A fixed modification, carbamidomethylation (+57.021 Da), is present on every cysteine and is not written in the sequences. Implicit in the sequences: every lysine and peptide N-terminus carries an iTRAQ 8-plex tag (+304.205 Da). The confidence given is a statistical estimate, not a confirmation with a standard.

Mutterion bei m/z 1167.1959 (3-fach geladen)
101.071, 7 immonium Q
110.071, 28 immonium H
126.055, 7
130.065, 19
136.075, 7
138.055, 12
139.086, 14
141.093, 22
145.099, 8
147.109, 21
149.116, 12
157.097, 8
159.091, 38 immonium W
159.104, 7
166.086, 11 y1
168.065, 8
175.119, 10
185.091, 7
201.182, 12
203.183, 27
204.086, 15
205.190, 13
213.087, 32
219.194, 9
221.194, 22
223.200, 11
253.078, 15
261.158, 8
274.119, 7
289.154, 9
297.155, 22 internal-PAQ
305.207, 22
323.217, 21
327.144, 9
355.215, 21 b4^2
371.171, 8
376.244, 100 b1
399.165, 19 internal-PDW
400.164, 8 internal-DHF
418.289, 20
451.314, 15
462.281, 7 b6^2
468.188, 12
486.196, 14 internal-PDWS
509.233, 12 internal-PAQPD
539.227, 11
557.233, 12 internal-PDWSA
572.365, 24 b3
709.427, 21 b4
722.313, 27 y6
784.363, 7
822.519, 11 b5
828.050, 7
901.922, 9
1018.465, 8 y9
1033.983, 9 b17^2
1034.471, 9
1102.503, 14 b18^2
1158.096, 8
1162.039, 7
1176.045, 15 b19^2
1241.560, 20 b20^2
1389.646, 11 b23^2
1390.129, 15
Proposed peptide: APVHITTGSAGCDENHDHFMPAQPDWSAF (90%)
Modified residues: only the fixed ones
Elemental formula: C146[13C]7H219N42[15N]O48S2
Monoisotopic mass: 3498.5664 Da
Error: -0.2 ppm
Bond coverage: 11 of 28
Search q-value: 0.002
Neutral mass: 3498.566 Da
Termini: one end was not made by the enzyme
Residues whose order the peaks leave open: P2-V3, T7-D17, P21-Q23, P24-A28

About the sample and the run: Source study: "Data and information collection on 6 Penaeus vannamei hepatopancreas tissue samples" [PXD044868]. The sample under study is from Penaeus vannamei. Sample details: material: hepatopancreas; treatment: white spot syndrome virus infection; time: 12 h post infection. The proteins were cleaved with trypsin. MS/MS acquired on Q Exactive HF.